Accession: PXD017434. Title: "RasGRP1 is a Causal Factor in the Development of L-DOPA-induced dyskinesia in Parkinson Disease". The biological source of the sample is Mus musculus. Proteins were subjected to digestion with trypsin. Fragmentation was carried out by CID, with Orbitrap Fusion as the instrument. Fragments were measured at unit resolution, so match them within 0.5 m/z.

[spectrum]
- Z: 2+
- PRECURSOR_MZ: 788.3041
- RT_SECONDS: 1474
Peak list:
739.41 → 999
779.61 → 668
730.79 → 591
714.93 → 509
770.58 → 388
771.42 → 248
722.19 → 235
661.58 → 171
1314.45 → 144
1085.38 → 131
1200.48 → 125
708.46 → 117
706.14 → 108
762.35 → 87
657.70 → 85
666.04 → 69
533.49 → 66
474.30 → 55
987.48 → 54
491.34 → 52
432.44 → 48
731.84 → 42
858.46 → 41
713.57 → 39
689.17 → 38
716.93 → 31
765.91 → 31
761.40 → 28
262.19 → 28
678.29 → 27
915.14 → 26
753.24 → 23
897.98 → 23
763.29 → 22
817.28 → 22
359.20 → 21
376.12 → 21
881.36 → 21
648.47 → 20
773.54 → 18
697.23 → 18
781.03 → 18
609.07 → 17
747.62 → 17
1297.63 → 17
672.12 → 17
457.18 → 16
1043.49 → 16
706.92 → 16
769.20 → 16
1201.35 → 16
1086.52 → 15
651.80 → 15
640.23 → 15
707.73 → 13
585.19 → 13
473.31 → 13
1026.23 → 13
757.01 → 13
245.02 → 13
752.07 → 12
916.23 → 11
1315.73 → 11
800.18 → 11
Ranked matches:
  [TMT6plex]-SDTQQS[Phospho]EDNNE, probability 99%
PTMs: a TMT 6/10/11-plex tag on the N-terminus and phosphorylation on S6; Molecular formula: C54[13C]4H92N16[15N]O32P; Mass error: +0.0 ppm; Explained intensity: 46%; Cleavages seen: 6 of 10; Protein: Ankyrin-2 (Ank2, Q8C8R3); Neutral mass: 1574.594 Da; Stretches of unproven order: S1-D2, Q5-E7, N10-E11
Peak annotations: 262.19 = y2 +NE, 376.12 = y3 +N, 491.34 = y4 +D, 432.44 = b2 +[TMT6plex]-SD, 533.49 = b3 +T, 661.58 = b4 +Q, 1085.38 = b7 +QS[Phospho]E, 1200.48 = b8 +D, 1314.45 = b9 +N, 359.20 = y3-NH3, 474.30 = y4-NH3, 817.28 = y7-H3PO4, 858.46 = b6-H3PO4, 987.48 = b7-H3PO4, 739.41 = parent-H3PO4 2+, 779.61 = parent-H2O 2+, 1086.52 = b7 iso1, 1201.35 = b8 iso1